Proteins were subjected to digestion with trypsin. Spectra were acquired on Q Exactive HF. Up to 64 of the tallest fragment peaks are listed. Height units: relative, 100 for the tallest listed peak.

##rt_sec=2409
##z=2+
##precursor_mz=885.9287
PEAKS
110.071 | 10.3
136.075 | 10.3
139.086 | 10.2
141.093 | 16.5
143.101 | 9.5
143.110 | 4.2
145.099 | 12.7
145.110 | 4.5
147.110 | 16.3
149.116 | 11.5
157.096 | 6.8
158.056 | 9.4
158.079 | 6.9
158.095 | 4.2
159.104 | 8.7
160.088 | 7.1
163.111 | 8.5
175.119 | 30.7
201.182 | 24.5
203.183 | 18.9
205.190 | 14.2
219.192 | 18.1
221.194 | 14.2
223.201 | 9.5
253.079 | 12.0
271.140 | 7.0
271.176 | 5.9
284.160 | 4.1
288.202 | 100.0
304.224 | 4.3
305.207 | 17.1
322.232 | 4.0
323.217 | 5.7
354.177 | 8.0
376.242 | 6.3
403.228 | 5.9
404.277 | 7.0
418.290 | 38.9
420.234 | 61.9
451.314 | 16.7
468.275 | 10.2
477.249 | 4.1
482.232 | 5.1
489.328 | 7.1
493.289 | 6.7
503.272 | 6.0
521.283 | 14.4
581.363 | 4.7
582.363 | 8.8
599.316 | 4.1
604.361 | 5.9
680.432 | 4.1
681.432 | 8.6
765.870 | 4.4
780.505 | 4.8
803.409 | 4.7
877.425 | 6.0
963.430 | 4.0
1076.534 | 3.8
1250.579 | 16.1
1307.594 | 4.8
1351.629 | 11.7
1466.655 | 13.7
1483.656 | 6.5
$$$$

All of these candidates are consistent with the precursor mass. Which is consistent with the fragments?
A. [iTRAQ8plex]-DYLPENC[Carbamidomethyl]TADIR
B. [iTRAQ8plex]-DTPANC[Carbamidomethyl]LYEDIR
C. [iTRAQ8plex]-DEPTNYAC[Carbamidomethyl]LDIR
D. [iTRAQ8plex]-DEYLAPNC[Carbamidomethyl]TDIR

Pick B, [iTRAQ8plex]-DTPANC[Carbamidomethyl]LYEDIR.

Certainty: 0.99
Fragment matches:
136.08: Y immonium
158.10: y1-NH3
175.12: y1
271.18: y2-NH3
288.20: y2
403.23: y3
420.23: b1
493.29: a2
503.27: b2-H2O
521.28: b2
803.41: b5
877.43: precursor-NH3^2
1076.53: b7
1250.58: y10
1351.63: y11
1466.66: b10-NH3
1483.66: b10